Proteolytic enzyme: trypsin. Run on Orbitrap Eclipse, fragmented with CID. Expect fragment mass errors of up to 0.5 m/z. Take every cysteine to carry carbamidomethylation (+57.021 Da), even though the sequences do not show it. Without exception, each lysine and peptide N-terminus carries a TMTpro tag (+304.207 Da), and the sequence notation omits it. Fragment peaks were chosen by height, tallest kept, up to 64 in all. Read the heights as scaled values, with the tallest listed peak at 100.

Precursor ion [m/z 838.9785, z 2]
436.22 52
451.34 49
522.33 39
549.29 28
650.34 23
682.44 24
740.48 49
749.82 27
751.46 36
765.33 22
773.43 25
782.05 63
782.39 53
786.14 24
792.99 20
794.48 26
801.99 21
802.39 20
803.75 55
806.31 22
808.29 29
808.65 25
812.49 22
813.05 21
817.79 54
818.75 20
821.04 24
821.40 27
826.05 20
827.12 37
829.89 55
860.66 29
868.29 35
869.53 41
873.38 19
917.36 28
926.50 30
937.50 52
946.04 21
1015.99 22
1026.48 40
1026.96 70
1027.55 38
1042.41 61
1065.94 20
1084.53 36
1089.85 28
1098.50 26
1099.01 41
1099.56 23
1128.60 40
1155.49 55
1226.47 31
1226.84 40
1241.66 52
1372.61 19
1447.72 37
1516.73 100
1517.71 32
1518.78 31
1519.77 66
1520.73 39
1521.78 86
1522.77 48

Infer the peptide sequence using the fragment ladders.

Precursor at m/z 838.9785 and 2+, hence neutral mass 1675.942 Da.

For the y series, read from the C-terminus and start from water plus a proton (19.018):
y1 451.34: +432.32 = K(+304.21)
y2 522.33: +70.99 = A
y4 740.48: +218.15 = a mass that would fit A + F, or A + M(+15.99), or M + S
y5 869.53: +129.05 = E
y6 926.50: +56.97 = G
y7 1027.55: +101.05 = T
y8 1128.60: +101.05 = T
y9 1241.66: +113.06 = L/I
Step from the final y ion to the whole peptide (MH+): 435.29 = M with the terminal +304.21

b series | from N-terminus | start H+ (1.007):
b1 436.22: +435.21 = M with the terminal +304.21
b2 549.29: +113.07 = L/I
b3 650.34: +101.05 = T
b4 751.46: +101.12 = T
b5 808.29: +56.83 = G
b6 937.50: +129.21 = E
b7 1084.53: +147.03 = F
b8 1155.49: +70.96 = A
The last b ion falls 503.45 short of MH+ minus water, which corresponds to a mass that would fit A + K(+304.21)

The matching peptide is MLTTGEFAAK; 1675.946 Da is its calculated mass. The ladders do not distinguish L from I.

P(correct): 99%
Fragment annotation:
1155.49  b8
829.89  parent-H2O^2
1241.66  y9
436.22  b1
937.50  b6
740.48  y4
451.34  y1
869.53  y5
1128.60  y8
522.33  y2
1027.55  y7
751.46  b4
1084.53  b7
926.50  y6
808.29  b5
549.29  b2
650.34  b3